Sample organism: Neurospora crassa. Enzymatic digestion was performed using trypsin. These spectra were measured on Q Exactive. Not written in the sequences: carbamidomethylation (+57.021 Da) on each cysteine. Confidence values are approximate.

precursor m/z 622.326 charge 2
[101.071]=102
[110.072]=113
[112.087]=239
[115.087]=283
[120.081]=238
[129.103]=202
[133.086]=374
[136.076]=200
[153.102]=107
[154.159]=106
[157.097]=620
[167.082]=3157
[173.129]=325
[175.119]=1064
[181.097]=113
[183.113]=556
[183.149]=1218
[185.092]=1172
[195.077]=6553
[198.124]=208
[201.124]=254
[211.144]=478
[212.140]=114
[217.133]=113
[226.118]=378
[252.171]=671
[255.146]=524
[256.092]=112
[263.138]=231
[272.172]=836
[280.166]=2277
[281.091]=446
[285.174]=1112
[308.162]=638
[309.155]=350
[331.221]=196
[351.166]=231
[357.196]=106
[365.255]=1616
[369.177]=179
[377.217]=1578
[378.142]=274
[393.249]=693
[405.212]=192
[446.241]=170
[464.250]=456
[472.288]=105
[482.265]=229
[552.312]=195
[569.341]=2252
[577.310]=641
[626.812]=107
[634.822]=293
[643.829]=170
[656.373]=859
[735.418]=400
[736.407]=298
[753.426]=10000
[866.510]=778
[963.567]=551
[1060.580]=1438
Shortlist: {"IS[Phospho]PLPSPSIPR": 0.99}
Modifications: phosphorylation on S2; Formula: C53H91N14O18P; Theoretical neutral mass: 1242.6373 Da; Source protein: Calmodulin (NCU00171, Q7RXB6); Position in protein: 158-168; Taxon: Neurospora crassa; Measured neutral mass: 1242.637 Da; Residues the ladder does not order: I1-S2, S8-I9
Fragment matches:
112.087,immonium R-NH3
157.097,PS-CO internal
167.082,PS-H2O internal
173.129,SI-CO internal
175.119,y1
183.113,b2-H3PO4
183.149,PL-CO internal
185.092,PS internal
201.124,SI internal
211.144,PL internal
255.146,y2-NH3
272.172,y2
280.166,b3-H3PO4
281.091,b2
285.174,y5++
369.177,PSPS internal
377.217,y7++
378.142,b3
393.249,b4-H3PO4
472.288,y4
482.265,PSPSI internal
552.312,y5-NH3
569.341,y5
656.373,y6
735.418,y7-H2O
753.426,y7
866.510,y8
963.567,y9